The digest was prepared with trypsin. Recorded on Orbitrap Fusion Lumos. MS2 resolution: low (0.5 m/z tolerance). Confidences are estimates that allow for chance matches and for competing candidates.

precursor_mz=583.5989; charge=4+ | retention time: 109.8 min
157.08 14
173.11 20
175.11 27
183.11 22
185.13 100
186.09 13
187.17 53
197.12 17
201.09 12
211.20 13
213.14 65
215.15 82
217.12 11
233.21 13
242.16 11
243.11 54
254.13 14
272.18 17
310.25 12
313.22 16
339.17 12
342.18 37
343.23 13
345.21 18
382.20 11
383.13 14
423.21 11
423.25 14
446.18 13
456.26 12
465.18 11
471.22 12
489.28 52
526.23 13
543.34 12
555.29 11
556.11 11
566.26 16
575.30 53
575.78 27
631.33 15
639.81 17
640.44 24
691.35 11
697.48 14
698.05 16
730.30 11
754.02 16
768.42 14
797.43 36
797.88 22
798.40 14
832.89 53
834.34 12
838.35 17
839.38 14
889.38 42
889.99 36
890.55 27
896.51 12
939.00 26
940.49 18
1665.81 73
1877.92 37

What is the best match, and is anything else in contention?
VLEIVLASLDEPRKPKPGLTR, 0.99

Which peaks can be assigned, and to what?
185.13: a2, 213.14: b2, 575.30: y10++, 832.89: y15++, 889.38: y16++, 342.18: b3, 797.43: y14++, 175.11: y1, 939.00: y17++, 272.18: y5++, 639.81: y11++, 754.02: y13++, 157.08: y1-H2O, 768.42: y7, 697.48: y12++, 446.18: y4, 896.51: y8, 543.34: y5

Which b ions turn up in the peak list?
b2 and b3.